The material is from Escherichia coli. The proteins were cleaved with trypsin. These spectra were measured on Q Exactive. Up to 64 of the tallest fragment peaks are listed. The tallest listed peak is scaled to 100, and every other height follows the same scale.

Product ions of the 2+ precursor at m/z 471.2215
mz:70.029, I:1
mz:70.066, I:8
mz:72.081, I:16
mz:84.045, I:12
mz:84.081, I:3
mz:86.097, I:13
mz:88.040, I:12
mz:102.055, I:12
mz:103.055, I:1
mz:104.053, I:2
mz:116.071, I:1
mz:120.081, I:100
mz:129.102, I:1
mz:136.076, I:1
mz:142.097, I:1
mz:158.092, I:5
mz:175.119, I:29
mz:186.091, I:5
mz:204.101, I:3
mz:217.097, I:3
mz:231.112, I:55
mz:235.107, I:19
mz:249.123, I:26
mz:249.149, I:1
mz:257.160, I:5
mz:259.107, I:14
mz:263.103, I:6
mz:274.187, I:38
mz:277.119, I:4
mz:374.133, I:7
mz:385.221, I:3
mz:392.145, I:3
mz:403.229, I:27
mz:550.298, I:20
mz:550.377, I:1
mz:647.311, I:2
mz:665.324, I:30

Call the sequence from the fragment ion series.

The uncharged mass of the precursor at m/z 471.2215 (2+) is 940.428 Da.

y ions in order from the C-terminus, measured from water plus a proton (19.018):
y1 175.119: +156.101 = R
y2 274.187: +99.068 = V
y3 403.229: +129.042 = E
y4 550.298: +147.069 = F
y5 665.324: +115.026 = D
Final y -> MH+: 276.11 = a gap consistent with E + F

Beginning at a proton (1.007), read the b ions from the N-terminus:
b2 277.119: +276.112 = a gap consistent with E + F
b3 392.145: +115.026 = D

These steps get as far as [276.112 Da]DFEVR, leaving the gaps open.

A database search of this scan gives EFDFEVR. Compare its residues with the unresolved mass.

276.112: EF, 276.111 by calculation
Peptide mass: 940.429 Da (calculated).

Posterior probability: 99%
Marked peaks:
m/z 120.081: immonium F
m/z 274.187: y2
m/z 665.324: y5
m/z 175.119: y1
m/z 403.229: y3
m/z 249.123: a2
m/z 550.298: y4
m/z 235.107: internal-FD-CO
m/z 72.081: immonium V
m/z 259.107: b2-H2O
m/z 88.040: immonium D
m/z 84.045: immonium E-H2O
m/z 102.055: a1
m/z 374.133: b3-H2O
m/z 263.103: internal-FD
m/z 158.092: y1-NH3
m/z 257.160: y2-NH3
m/z 277.119: b2
m/z 385.221: y3-H2O
m/z 392.145: b3
m/z 647.311: y5-H2O